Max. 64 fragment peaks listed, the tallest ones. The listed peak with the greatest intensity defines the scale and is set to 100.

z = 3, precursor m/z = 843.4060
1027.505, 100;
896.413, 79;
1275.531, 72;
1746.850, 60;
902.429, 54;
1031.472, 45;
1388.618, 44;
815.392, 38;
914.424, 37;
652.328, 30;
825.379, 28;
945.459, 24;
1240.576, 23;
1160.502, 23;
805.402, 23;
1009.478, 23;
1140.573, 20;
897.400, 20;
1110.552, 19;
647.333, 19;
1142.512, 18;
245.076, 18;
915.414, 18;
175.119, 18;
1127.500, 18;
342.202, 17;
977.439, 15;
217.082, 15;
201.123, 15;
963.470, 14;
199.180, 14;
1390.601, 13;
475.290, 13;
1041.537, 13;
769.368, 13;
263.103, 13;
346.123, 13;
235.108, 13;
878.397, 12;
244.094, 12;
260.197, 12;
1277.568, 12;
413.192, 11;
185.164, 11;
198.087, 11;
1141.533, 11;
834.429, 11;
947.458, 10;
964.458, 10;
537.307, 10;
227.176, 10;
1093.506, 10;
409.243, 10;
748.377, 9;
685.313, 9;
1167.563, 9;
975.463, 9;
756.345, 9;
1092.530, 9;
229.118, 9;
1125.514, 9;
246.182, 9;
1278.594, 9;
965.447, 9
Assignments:
int IL-CO	199.180
int LD-CO	201.123
int ES	217.082
int IL	227.176
int LD	229.118
int DQ	244.094
int DE	245.076
y2	246.182
int LLD	342.202
int EES	346.123
y3	409.243
y4	537.307
y5	652.328
b7	685.313
b8	756.345
y6	815.392
b9-H2O	825.379
b10-H2O	896.413
b10-NH3	897.400
y7	902.429
b10	914.424
y18^2	1009.478
b11	1027.505
y8	1031.472
y20-H2O^2	1093.506
b12	1140.573
y9-H2O	1142.512
y9	1160.502
y10	1275.531
y11	1388.618
Best candidate: NPLGESSASAILLDEESYDQYVK
Reliability: 99%
Alternatives: none found
Mods: none
Matched intensity: 62%
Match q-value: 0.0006
From protein: Titin isoform X1 (ttn.1, A0AC58GHJ4)
Location: 615-637
Order taken from the database: N1-E5, S9-A10, V22-K23

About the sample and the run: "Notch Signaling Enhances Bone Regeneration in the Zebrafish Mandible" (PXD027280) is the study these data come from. Sample source (organism): Danio rerio. Sample details: material: regenerating mandible tissue. Digestion: trypsin. These spectra were measured on Q Exactive HF. Fragment peaks have been charge-reduced to 1+ wherever their charge could be determined.